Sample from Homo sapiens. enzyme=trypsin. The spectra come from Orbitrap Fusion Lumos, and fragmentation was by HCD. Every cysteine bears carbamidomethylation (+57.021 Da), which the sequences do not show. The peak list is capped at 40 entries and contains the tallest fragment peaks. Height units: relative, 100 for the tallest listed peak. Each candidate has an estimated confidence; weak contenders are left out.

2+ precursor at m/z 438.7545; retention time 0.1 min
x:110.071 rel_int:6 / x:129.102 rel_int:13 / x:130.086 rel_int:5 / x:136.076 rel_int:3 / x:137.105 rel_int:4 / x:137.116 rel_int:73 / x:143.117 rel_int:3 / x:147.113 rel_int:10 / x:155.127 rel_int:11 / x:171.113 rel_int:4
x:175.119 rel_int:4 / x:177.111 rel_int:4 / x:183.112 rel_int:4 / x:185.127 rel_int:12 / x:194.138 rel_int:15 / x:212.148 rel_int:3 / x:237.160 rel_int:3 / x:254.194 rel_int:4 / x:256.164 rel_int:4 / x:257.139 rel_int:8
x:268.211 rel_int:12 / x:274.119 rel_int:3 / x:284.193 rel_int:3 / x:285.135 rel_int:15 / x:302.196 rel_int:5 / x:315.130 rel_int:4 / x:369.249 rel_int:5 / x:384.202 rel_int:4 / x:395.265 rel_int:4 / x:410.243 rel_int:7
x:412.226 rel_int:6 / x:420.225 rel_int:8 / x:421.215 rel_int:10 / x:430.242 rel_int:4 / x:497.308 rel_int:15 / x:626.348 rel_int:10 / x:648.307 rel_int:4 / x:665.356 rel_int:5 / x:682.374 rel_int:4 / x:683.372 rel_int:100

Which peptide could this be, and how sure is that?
{"GK[Label:13C(6)15N(2)]GEQIAR[Label:13C(6)15N(4)]": "almost certain"}

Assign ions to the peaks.
- y6, 683.372
- b2, 194.138
- y4, 497.308
- y1, 185.127
- y5, 626.348
- y7²⁺, 410.243
- y3, 369.249
- y6-H2O, 665.356
- y2, 256.164
- b2-NH3, 177.111
- prec-NH3²⁺, 430.242
- GEQ internal, 315.130

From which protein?
Ras-related protein Rab-10 (RAB10, P61026), residues 135 to 142.

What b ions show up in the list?
b2.